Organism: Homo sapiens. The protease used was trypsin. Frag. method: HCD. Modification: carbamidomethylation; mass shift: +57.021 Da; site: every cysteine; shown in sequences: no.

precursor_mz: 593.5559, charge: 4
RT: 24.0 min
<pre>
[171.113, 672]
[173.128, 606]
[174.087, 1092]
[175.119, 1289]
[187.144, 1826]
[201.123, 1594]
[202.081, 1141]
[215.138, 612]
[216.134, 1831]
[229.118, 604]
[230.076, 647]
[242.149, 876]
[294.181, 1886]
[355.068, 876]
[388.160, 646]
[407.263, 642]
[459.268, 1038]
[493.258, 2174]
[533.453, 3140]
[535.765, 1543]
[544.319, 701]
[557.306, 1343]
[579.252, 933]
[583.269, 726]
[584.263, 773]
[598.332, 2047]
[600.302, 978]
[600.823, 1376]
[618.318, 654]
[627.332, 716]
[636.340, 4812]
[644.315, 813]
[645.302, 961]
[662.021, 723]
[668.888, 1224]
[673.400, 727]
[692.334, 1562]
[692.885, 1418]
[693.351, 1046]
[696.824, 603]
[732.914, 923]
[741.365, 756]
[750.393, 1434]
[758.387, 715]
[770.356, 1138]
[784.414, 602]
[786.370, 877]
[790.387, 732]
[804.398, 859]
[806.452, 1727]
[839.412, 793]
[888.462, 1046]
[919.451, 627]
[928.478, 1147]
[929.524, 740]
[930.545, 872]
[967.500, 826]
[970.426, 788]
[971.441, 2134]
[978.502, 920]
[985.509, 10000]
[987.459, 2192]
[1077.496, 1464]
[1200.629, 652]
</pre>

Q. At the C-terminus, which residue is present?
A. K, that is, lysine.

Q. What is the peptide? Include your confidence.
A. {"NSWKELNDIASKPSQEHIFK": "99%"}

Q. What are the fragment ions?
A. y8 at 985.51, y11 2+ at 636.34, b8 at 987.46, y8 2+ at 493.26, y2 at 294.18, SK internal at 216.13, DI-CO internal at 201.12, PSQEHI internal at 692.33, y13 2+ at 750.39, y12 2+ at 692.89, y10 2+ at 600.82, y9 2+ at 557.31, y16 2+ at 928.48, b2 at 202.08, a2 at 174.09, b18 3+ at 693.35, y7 at 888.46, b5 at 645.30, PSQEH internal at 579.25, y8-H2O at 967.50, b8-NH3 at 970.43, b6-NH3 at 741.37, y17 3+ at 662.02, y11-H2O 2+ at 627.33, b6 at 758.39, y4 at 544.32, y10 at 1200.63, ND internal at 230.08, b3 at 388.16, y3 at 407.26, DI internal at 229.12

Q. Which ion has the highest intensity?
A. m/z 985.509 is labelled y8, which refers to the last 8 residues (PSQEHIFK), charge 1+.

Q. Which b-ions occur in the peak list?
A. b2, b3, b5, b6, b8 and b18.

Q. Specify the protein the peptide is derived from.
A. Integrin alpha-X (ITGAX, P20702), residues 296 to 315.